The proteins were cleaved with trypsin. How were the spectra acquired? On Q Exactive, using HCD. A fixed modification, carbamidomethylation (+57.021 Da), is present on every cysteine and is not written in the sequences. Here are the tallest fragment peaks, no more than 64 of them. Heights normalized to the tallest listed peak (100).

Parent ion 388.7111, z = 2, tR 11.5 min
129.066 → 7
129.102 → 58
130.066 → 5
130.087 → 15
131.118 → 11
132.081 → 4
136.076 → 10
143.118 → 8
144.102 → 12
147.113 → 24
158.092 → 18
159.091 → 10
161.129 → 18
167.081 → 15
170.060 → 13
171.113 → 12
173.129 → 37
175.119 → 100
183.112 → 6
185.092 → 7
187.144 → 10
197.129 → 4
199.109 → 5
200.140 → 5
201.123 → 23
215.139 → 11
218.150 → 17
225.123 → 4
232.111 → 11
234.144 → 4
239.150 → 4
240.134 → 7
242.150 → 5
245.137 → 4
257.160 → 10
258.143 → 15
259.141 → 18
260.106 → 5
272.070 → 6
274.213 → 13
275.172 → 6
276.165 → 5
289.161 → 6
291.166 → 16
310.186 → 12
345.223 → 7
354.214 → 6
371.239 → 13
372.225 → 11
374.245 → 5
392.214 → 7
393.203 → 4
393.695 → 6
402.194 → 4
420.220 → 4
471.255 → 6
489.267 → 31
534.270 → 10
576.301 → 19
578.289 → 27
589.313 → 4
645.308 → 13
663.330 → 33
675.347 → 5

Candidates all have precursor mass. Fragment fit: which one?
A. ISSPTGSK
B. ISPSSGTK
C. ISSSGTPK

Answer: A (ISSPTGSK).

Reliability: 90%
Other possibilities: LSSDVQK (confidence 10%)
Assigned peaks under the best match: y1-H2O = 129.102, y1-NH3 = 130.087, y1 = 147.113, a2 = 173.129, b2-H2O = 183.112, b2 = 201.123, y2 = 234.144, y5²⁺ = 245.137, y3 = 291.166, y4 = 392.214, y5-H2O = 471.255, y5 = 489.267, y6 = 576.301, y7 = 663.330